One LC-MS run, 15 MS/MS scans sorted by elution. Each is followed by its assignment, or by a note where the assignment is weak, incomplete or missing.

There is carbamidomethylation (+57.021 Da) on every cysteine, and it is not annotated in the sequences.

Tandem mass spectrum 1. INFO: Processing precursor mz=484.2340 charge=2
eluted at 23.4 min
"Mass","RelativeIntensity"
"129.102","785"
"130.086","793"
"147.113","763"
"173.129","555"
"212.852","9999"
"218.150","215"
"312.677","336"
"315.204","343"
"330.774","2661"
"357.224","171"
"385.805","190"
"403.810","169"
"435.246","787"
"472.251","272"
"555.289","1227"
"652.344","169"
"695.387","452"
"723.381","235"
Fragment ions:
y1 +K: 147.113
y2 +A: 218.150
y3 +P: 315.204
b3 +SIR: 357.224
b4 +D: 472.251
y1-H2O: 129.102
y1-NH3: 130.086
b5-H3PO4: 555.289
b6-H3PO4: 652.344
b7-H3PO4: 723.381
a2: 173.129
precursor-H3PO4++: 435.246
Best candidate: SIRDT(ph)PAK
How sure: almost certain
PTMs: phosphorylation on T5 | Formula: C37H67N12O16P | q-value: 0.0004

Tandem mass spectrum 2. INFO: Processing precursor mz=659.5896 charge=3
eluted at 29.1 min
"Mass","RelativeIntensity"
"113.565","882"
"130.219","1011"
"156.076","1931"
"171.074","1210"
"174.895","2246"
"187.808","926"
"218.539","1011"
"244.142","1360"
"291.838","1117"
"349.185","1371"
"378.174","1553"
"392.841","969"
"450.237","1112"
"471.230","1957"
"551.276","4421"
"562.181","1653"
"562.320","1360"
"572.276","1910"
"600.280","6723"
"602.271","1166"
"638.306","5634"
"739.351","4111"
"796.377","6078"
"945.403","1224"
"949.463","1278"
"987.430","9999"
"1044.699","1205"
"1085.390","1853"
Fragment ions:
y3 +SSR: 349.185
y4 +T: 450.237
y5 +T: 551.276
y6 +S: 638.306
y7 +T: 739.351
y8 +G: 796.377
b2 +SR: 244.142
b5-H3PO4: 471.230
b6-H3PO4: 600.280
Best candidate: SRTGS(ph)ESS(ph)QTGTSTTSSR
How sure: less likely
Competing matches: SRT(ph)GSESS(ph)QTGTSTTSSR (less likely); SRTGS(ph)ES(ph)SQTGTSTTSSR (less likely); SRT(ph)GSES(ph)SQTGTSTTSSR (less likely)
Same sequence; the site is what is uncertain.

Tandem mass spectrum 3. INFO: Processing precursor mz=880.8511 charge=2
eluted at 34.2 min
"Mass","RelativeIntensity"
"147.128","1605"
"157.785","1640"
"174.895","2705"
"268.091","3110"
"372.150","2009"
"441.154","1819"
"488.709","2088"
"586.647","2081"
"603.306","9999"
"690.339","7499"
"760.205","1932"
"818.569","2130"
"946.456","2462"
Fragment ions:
y7: 603.306
y8 +S: 690.339
y10 +QQ: 946.456
b4-H3PO4: 372.150
Best candidate: SQSS(ph)DTEQQSPTSGGGK
How sure: less likely
Competing matches: S(ph)QSSDTEQQSPTSGGGK (less likely); SQS(ph)SDTEQQSPTSGGGK (less likely)
Same sequence; the site is what is uncertain.

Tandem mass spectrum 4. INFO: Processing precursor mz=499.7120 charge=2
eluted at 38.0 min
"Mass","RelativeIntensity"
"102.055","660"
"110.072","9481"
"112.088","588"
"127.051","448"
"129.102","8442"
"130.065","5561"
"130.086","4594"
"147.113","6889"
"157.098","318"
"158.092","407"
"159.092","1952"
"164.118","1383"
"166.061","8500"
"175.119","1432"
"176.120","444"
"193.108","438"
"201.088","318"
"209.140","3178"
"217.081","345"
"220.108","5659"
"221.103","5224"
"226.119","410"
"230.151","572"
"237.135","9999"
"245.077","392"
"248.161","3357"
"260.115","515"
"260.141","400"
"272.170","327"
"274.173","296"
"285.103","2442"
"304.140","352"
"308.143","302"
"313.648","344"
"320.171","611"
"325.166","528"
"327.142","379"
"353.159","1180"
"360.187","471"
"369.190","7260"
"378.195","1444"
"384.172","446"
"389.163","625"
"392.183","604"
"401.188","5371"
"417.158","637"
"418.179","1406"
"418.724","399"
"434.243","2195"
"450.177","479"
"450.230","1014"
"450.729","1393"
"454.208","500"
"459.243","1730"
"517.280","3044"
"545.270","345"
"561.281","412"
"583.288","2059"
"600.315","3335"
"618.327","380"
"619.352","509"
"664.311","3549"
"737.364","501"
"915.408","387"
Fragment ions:
y1 +K: 147.113
y2 +T: 248.161
y3 +W: 434.243
y6++ +HM(ox)T(ph): 450.177
b2 +VH: 237.135
b3 +M(ox): 384.172
y1-H2O: 129.102
y1-NH3: 130.086
y2-H2O: 230.151
y4-H3PO4: 517.280
y5-H3PO4: 664.311
y6-H3PO4++: 401.188
y6-CH4SO++: 418.179
b3-CH4SO: 320.171
a2: 209.140
precursor-H3PO4++: 450.729
int(HM(ox)): 285.103
imm H: 110.072
imm W: 159.092
Best candidate: VHM(ox)T(ph)WTK
How sure: almost certain
PTMs: oxidation on M3 and phosphorylation on T4 | Formula: C41H64N11O14PS | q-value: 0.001

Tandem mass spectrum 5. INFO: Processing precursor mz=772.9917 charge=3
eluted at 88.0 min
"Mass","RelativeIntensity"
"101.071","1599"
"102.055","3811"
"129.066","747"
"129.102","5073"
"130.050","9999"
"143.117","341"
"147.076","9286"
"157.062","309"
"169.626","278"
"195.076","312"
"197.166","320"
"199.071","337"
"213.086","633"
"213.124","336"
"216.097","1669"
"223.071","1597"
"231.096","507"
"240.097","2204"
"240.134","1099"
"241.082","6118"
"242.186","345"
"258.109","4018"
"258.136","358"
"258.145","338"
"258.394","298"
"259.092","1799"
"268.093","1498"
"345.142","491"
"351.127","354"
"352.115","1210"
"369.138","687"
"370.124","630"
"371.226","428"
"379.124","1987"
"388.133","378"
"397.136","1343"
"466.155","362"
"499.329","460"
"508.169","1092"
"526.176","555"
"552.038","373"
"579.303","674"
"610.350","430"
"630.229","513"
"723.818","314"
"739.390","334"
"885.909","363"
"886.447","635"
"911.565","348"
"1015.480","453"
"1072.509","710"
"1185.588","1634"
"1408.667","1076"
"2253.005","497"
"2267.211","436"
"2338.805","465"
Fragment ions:
y1 +Q: 147.076
b2 +KL: 242.186
b3 +E: 371.226
b4 +K: 499.329
b7 +EEE: 886.447
b8 +E: 1015.480
b9 +G: 1072.509
b10 +I: 1185.588
y1-H2O: 129.066
y1-NH3: 130.050
y2-H2O: 258.109
y2-NH3: 259.092
y3-NH3: 388.133
b5-H2O: 610.350
b6-H2O: 739.390
int(SQ): 216.097
int(EK-H2O): 240.134
int(EK): 258.145
imm Q: 101.071
imm E: 102.055
Best candidate: KLEKEEEEGISQES(ph)SEEEQ
How sure: about even
Competing matches: KLEKEEEEGISQESS(ph)EEEQ (less likely); KLEKEEEEGIS(ph)QESSEEEQ (less likely)
Same sequence; the site is what is uncertain.

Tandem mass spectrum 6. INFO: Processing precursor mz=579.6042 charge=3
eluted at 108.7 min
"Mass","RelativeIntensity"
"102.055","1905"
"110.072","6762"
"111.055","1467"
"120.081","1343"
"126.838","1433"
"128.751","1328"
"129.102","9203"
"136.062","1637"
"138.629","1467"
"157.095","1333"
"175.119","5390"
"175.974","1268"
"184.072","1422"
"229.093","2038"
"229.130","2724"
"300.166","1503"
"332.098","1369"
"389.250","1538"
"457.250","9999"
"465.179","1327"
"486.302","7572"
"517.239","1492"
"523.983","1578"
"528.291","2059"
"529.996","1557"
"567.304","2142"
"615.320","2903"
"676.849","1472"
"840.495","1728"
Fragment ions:
y1 +R: 175.119
y4 +PAN: 457.250
y4++: 229.130
y5 +A: 528.291
y6 +S: 615.320
Best candidate: T(ph)PSTVTLNNNSAPANR
How sure: about even
Competing matches: TPS(ph)TVTLNNNSAPANR (less likely); TPSTVT(ph)LNNNSAPANR (less likely); TPST(ph)VTLNNNSAPANR (less likely)
Same sequence; the site is what is uncertain.

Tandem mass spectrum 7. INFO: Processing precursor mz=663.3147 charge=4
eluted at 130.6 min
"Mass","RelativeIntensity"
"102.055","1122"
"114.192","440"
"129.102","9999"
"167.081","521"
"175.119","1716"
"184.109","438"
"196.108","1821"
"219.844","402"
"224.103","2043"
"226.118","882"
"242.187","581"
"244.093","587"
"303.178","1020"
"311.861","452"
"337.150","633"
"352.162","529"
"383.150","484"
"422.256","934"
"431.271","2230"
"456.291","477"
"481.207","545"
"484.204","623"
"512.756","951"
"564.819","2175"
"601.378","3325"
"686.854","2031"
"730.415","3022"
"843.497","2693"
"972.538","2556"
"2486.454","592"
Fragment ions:
y1 +R: 175.119
y2 +Q: 303.178
y3 +K: 431.271
y5 +GL: 601.378
y6 +E: 730.415
y7 +L: 843.497
y7++: 422.256
y8 +E: 972.538
y10++ +GV: 564.819
y12++ +ED: 686.854
b2 +IK: 242.187
int(PQ): 226.118
int(NE): 244.093
imm E: 102.055
Best candidate: IKNENTEGS(ph)PQEDGVELEGLKQR
How sure: more likely than not
Competing matches: IKNENT(ph)EGSPQEDGVELEGLKQR (less likely)
Same sequence; the site is what is uncertain.

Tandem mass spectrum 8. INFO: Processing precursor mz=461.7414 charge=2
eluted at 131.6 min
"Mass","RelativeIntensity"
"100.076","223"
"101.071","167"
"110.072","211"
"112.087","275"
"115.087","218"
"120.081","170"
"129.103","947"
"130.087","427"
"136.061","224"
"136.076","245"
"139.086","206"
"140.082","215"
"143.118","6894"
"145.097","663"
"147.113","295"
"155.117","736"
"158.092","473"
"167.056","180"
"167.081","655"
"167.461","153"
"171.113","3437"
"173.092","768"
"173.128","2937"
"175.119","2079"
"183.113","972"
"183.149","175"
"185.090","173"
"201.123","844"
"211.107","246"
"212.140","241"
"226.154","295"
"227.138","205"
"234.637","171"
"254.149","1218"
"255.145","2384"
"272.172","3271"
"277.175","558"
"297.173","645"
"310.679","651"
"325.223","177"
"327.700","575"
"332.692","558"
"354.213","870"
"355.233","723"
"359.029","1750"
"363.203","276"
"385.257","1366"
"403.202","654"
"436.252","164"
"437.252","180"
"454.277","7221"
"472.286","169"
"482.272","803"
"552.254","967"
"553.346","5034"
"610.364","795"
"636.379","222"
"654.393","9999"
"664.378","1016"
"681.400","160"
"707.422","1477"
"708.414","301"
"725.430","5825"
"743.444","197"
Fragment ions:
y1 +R: 175.119
y2 +P: 272.172
y3 +L: 385.257
y4 +S(ph): 552.254
b2 +VA: 171.113
y1-NH3: 158.092
y2-NH3: 255.145
y4-H3PO4: 454.277
y5-H3PO4: 553.346
y5-H3PO4++: 277.175
y6-H3PO4: 654.393
y6-H3PO4++: 327.700
y7-H3PO4: 725.430
y7-H2O++: 403.202
b3-H2O: 254.149
a2: 143.118
int(AT-CO): 145.097
int(AT): 173.092
int(TV-CO): 173.128
int(TV-H2O): 183.113
int(TV): 201.123
imm R-NH3: 112.087
Best candidate: VATVS(ph)LPR
How sure: almost certain
PTMs: phosphorylation on S5 | Formula: C37H68N11O14P | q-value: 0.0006

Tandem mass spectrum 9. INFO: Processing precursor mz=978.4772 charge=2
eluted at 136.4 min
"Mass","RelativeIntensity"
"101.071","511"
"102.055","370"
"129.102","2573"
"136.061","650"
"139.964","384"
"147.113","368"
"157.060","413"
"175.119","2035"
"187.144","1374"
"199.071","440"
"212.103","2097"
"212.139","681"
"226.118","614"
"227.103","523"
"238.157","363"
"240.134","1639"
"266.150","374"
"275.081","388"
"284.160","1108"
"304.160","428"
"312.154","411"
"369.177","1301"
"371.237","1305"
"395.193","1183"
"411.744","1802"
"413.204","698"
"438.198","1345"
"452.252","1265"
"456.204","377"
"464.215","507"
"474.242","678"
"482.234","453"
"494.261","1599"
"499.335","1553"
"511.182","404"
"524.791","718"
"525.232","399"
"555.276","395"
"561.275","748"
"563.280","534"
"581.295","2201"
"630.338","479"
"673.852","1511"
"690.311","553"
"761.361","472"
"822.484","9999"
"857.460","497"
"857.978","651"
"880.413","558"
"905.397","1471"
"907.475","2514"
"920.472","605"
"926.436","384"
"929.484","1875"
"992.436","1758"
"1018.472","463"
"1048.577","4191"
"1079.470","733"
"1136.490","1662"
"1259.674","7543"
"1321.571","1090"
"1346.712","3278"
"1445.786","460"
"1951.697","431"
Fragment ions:
y1 +R: 175.119
y3 +PV: 371.237
y4 +K: 499.335
y7 +PPE: 822.484
y9 +PE: 1048.577
y9++: 524.791
y11 +PN: 1259.674
y11++: 630.338
y12 +S: 1346.712
y12++: 673.852
y13 +V: 1445.786
b4: 511.182
b3-H3PO4: 284.160
b4-H3PO4: 413.204
precursor-H3PO4++: 929.484
int(PN): 212.103
int(PE): 227.103
int(PNPE): 438.198
int(PPEK): 452.252
imm E: 102.055
Best candidate: TS(ph)LEVSPNPEPPEKPVR
How sure: about even
Competing matches: T(ph)SLEVSPNPEPPEKPVR (about even)
Same sequence; the site is what is uncertain.

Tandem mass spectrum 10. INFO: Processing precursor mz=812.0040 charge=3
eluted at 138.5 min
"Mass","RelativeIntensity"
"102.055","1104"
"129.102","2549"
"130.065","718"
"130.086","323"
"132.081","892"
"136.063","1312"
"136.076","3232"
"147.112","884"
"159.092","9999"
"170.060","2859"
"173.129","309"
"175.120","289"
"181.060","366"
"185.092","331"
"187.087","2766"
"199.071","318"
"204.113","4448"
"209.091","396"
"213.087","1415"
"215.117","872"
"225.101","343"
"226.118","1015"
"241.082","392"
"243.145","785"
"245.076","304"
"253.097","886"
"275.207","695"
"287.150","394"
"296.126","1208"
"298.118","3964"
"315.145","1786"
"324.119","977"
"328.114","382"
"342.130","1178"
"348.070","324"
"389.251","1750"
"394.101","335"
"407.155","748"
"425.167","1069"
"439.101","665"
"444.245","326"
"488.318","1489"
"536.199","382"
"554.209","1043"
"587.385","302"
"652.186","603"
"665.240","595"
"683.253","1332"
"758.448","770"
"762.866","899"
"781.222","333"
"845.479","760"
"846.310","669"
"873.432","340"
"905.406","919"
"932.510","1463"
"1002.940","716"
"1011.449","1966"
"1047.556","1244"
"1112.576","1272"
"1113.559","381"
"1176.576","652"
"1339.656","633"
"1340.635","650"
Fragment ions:
y1 +K: 147.112
y2 +K: 275.207
y3 +N: 389.251
y4 +V: 488.318
y5 +V: 587.385
y7 +GN: 758.448
y8 +S: 845.479
y9 +S: 932.510
y10 +D: 1047.556
y11 +E: 1176.576
y12 +Y: 1339.656
b2 +WQ: 315.145
y1-H2O: 129.102
y1-NH3: 130.086
y16-H3PO4++: 905.406
y18-H3PO4++: 1011.449
b2-NH3: 298.118
a2: 287.150
int(PD-CO): 185.092
int(PD): 213.087
int(QP): 226.118
int(NK): 243.145
int(ED): 245.076
int(PDT(ph)): 394.101
int(PDT(ph)EE): 652.186
int(PDT(ph)EEE): 781.222
imm E: 102.055
imm Y: 136.076
imm W: 159.092
Best candidate: WQPDT(ph)EEEYEDSSGNVVNKK
How sure: highly likely
PTMs: phosphorylation on T5 | Formula: C100H149N26O43P | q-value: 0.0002

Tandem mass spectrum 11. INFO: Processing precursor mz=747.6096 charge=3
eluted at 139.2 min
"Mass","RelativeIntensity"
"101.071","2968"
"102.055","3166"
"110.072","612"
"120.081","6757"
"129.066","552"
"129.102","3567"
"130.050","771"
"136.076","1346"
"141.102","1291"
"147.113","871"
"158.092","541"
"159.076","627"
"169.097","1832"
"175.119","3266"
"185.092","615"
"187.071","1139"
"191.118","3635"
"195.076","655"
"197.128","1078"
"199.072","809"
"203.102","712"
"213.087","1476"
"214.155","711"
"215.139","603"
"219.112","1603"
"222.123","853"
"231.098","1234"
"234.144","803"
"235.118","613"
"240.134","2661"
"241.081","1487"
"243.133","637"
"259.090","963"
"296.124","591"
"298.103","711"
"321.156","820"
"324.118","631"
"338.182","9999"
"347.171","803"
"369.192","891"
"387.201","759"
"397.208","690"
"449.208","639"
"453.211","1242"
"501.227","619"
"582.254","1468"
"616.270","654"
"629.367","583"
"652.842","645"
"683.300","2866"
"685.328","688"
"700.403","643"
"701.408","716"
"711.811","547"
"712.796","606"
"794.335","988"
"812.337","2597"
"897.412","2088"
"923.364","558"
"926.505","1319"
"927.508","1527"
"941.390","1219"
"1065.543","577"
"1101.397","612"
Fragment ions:
y1 +R: 175.119
y2 +Y: 338.182
y3 +D: 453.211
y4 +E: 582.254
y5 +T: 683.300
y6 +E: 812.337
y7 +E: 941.390
b2 +(pyro)-QK: 240.134
b3 +F: 387.201
b5 +ND: 616.270
y1-NH3: 158.092
y2-NH3: 321.156
y6-H2O: 794.335
y7-H2O: 923.364
b2-H2O: 222.123
b3-H2O: 369.192
b10-H3PO4: 1101.397
int(EG-CO): 159.076
int(EG): 187.071
int(TE-CO): 203.102
int(TE-H2O): 213.087
int(TE): 231.098
int(EE-H2O): 241.081
int(EE): 259.090
imm Q: 101.071
imm E: 102.055
imm F: 120.081
imm Y: 136.076
Best candidate: (pyro)-QKFNDS(ph)EGDDTEETEDYR
How sure: highly likely
Competing matches: (pyro)-QKFNDSEGDDT(ph)EETEDYR (less likely)
Same sequence; the site is what is uncertain.
PTMs: cyclisation to pyroglutamate on the N-terminus and phosphorylation on S6 | Formula: C88H126N23O44P | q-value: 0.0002

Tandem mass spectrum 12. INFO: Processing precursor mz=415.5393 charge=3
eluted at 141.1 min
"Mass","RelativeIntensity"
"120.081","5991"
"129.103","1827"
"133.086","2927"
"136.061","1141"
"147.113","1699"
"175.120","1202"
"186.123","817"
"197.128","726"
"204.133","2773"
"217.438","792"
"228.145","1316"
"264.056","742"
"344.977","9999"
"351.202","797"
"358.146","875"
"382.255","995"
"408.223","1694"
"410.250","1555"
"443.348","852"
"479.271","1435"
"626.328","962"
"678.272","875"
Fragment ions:
y1 +K: 147.113
y2 +G: 204.133
y3 +F: 351.202
y4 +G: 408.223
b2 +RA: 228.145
y1-H2O: 129.103
y2-H2O: 186.123
b4-H3PO4: 410.250
b6-H3PO4: 626.328
imm F: 120.081
Best candidate: RAS(ph)LSEIGFGK
How sure: more likely than not
Competing matches: RASLS(ph)EIGFGK (less likely)
Same sequence; the site is what is uncertain.

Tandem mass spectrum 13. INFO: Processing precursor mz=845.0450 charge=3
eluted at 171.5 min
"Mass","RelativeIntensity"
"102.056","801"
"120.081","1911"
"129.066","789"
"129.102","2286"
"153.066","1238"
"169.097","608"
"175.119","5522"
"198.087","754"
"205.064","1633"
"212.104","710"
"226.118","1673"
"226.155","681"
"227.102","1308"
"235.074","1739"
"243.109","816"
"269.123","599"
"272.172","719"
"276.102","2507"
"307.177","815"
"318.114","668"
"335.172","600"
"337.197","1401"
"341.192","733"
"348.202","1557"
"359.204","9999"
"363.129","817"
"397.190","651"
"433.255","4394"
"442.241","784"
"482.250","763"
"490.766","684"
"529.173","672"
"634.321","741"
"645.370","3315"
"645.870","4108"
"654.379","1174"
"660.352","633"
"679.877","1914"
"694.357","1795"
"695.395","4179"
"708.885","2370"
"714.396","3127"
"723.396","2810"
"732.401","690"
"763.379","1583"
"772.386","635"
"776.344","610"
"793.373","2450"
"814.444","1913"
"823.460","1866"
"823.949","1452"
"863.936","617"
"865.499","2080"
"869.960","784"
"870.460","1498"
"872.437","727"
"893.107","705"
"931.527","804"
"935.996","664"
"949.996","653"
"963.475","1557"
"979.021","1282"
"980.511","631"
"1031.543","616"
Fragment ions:
y1 +R: 175.119
y3 +PS: 359.204
y6 +PRT(ph): 793.373
y6++: 397.190
y8 +AV: 963.475
y12++: 694.357
b2 +AG: 129.066
b3 +M(ox): 276.102
b4 +S: 363.129
y3-H2O: 341.192
y4-H3PO4: 442.241
y6-H3PO4: 695.395
y6-NH3: 776.344
y6-H3PO4++: 348.202
y8-H3PO4: 865.499
y8-H3PO4++: 433.255
y9-H3PO4++: 490.766
y12-H3PO4++: 645.370
y14-H3PO4++: 772.386
y16-H3PO4++: 872.437
b3-CH4SO: 212.104
int(GM(ox)): 205.064
int(M(ox)S): 235.074
int(NQ): 243.109
y12-H3PO4++ iso1: 645.870
Best candidate: AGM(ox)SSNQSISS(ph)PVLDAVPRT(ph)PSR
How sure: more likely than not
Competing matches: AGM(ox)SSNQS(ph)ISSPVLDAVPRT(ph)PSR (less likely); AGM(ox)SSNQSIS(ph)SPVLDAVPRT(ph)PSR (less likely)
Same sequence; the site is what is uncertain.

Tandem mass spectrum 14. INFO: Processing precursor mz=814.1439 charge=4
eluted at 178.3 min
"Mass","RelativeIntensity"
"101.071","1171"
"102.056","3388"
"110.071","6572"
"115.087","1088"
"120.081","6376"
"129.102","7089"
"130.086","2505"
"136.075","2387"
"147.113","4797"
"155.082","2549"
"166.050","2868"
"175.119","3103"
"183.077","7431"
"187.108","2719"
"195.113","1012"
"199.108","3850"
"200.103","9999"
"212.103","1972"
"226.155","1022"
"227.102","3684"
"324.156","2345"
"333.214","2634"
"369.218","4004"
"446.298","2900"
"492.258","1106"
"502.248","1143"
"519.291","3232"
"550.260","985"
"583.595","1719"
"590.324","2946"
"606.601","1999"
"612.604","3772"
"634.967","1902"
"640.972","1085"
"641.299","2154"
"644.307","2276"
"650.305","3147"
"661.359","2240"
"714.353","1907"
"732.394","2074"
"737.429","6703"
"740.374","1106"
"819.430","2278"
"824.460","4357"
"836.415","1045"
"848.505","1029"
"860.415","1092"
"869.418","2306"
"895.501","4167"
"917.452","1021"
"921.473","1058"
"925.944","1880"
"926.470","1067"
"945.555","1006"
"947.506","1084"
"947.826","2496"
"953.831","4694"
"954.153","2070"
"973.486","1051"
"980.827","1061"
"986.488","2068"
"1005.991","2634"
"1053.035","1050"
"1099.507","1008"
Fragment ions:
y1 +K: 147.113
y3 +SV: 333.214
y4 +I: 446.298
y7 +PGH: 737.429
y7++: 369.218
y8 +S: 824.460
y9 +A: 895.501
b2 +AQ: 200.103
y1-H2O: 129.102
y1-NH3: 130.086
b2-NH3: 183.077
b13-NH3++: 641.299
int(PPE): 324.156
int(PGHIS): 492.258
imm Q: 101.071
imm E: 102.056
imm H: 110.071
Best candidate: AQPPEAGPQGLHDLGRSSS(ph)S(ph)LLASPGHISVK
How sure: less likely
Competing matches: AQPPEAGPQGLHDLGRS(ph)SSS(ph)LLASPGHISVK (less likely); AQPPEAGPQGLHDLGRSS(ph)SS(ph)LLASPGHISVK (less likely); AQPPEAGPQGLHDLGRS(ph)SS(ph)SLLASPGHISVK (less likely)
Same sequence; the site is what is uncertain.

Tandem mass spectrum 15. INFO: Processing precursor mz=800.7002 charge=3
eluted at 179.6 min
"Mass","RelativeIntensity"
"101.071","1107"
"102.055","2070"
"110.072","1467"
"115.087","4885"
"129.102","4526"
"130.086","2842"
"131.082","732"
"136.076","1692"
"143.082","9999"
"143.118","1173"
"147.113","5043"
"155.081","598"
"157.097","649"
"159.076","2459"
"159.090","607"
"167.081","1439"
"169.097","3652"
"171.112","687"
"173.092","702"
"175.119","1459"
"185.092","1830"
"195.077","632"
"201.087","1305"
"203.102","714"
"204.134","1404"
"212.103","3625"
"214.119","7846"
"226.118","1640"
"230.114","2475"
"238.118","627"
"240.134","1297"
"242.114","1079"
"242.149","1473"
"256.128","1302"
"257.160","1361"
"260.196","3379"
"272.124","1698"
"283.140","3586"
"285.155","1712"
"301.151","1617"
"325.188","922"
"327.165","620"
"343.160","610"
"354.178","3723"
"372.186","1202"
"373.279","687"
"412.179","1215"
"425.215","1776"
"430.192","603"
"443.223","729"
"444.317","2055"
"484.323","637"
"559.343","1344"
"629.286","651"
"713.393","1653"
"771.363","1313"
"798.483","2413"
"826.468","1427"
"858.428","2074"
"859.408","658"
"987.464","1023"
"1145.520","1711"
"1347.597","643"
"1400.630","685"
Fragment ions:
y1 +K: 147.113
y2 +L: 260.196
y3 +L: 373.279
y4 +A: 444.317
y5 +D: 559.343
b2 +AA: 143.082
b3 +A: 214.119
b4 +A: 285.155
b5 +S: 372.186
b6 +A: 443.223
b10: 771.363
y1-H2O: 129.102
y1-NH3: 130.086
y7-H2O++: 412.179
y8-H3PO4: 858.428
y9-H3PO4: 987.464
y11-H3PO4: 1145.520
b5-H2O: 354.178
b6-H2O: 425.215
a2: 115.087
a4: 257.160
int(AS-CO): 131.082
int(GI-CO): 143.118
int(AT-H2O): 155.081
int(AS): 159.076
int(GI): 171.112
int(AT): 173.092
int(TT-H2O): 185.092
int(AE): 201.087
int(TT): 203.102
int(AAS-H2O): 212.103
int(AAS): 230.114
int(AGI): 242.149
int(AAE): 272.124
int(AAAS): 301.151
int(AAEA): 343.160
imm E: 102.055
Best candidate: AAAASAAEAGIATTGTEDS(ph)DDALLK
How sure: highly likely
Competing matches: AAAASAAEAGIATTGT(ph)EDSDDALLK (less likely)
Same sequence; the site is what is uncertain.
PTMs: phosphorylation on S19 | Formula: C95H159N26O44P | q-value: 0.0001

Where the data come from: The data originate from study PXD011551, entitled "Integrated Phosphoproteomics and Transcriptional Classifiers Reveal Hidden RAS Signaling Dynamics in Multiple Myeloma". Material from Homo sapiens was analysed. Conditions of this sample: health: multiple myeloma; strain: MM.1S; extract: phosphopeptide enrichment (Fe3+-IMAC). Enzyme used for proteolysis: trypsin. Spectra were acquired by HCD fragmentation; the instrument was Q Exactive Plus.